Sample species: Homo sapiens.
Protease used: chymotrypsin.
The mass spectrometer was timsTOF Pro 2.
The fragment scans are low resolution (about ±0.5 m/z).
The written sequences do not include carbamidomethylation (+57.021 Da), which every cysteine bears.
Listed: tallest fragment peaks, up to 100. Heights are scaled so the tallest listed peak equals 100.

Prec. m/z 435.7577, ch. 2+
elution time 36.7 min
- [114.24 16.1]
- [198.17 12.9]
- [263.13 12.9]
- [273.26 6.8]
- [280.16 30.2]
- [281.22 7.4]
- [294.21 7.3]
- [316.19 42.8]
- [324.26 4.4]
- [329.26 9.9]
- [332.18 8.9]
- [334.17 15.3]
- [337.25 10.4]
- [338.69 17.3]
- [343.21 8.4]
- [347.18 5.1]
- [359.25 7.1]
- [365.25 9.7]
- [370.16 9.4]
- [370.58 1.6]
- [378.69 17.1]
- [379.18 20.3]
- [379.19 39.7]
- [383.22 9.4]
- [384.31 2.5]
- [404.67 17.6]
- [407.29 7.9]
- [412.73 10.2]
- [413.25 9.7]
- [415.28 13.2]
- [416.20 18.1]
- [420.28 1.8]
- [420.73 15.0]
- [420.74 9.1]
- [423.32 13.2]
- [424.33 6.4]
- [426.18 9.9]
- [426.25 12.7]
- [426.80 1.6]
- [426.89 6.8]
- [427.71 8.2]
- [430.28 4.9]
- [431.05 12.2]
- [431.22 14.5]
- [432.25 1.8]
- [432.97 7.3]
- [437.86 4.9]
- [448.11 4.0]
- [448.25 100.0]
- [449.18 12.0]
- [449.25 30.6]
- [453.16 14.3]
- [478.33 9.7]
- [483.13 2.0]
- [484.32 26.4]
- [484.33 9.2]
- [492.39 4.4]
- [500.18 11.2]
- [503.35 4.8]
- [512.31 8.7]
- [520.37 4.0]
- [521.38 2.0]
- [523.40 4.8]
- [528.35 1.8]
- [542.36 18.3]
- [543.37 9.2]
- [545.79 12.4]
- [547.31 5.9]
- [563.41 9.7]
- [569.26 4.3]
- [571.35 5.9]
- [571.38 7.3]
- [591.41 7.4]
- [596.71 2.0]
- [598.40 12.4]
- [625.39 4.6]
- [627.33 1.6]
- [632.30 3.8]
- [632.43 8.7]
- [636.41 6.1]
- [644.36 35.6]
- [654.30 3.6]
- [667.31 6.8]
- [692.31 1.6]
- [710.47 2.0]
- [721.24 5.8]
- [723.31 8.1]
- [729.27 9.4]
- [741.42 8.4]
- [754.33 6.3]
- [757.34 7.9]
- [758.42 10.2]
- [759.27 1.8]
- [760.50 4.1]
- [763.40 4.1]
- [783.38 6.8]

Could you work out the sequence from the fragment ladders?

The uncharged mass of the precursor at m/z 435.7577 (2+) is 869.501 Da.

y ladder (C-terminus first), start = water + proton (19.018):
y2 280.16: +261.14 = a gap that fits C(+57.02) + T, or F + N, or M(+15.99) + N (order open)
y4 448.25: +168.09 = a gap that fits A + P (order open)
y5 547.31: +99.06 = V
y6 644.36: +97.05 = P
y7 757.34: +112.98 = L/I
Last y ion to whole peptide (MH+): 113.17 = L/I

b series, N-terminal end first, starting from the mass of a proton (1.007):
b? 324.26: +323.25 = a gap that fits C(+57.02) + Y, or H + W (order open)
b? 423.32: +99.06 = V
b? 520.37: +97.05 = P
b? 591.41: +71.04 = A
Remaining mass between the last b ion and MH+ - H2O: 261.09 = a gap that fits C(+57.02) + T, or F + N, or M(+15.99) + N (order open)

Combined: LLPVPA<gap 261.14>. These steps give only the mass of each gap. L = Leu or Ile.

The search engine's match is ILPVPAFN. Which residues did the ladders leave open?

Gap 261.14 -> FN (261.111)
Its calculated mass is 869.501 Da, and the precursor gives 869.501.

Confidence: near certain, 99%
Marked peaks: 448.25 = y4 | 644.36 = y6 | 280.16 = y2 | 334.17 = y3-17 | 431.22 = y4-17 | 423.32 = b4 | 263.13 = y2-17 | 449.18 = y4 M+1 | 757.34 = y7 | 591.41 = b6 | 547.31 = y5 | 324.26 = b3 | 492.39 = a5 | 520.37 = b5 | 432.25 = y4-17 M+1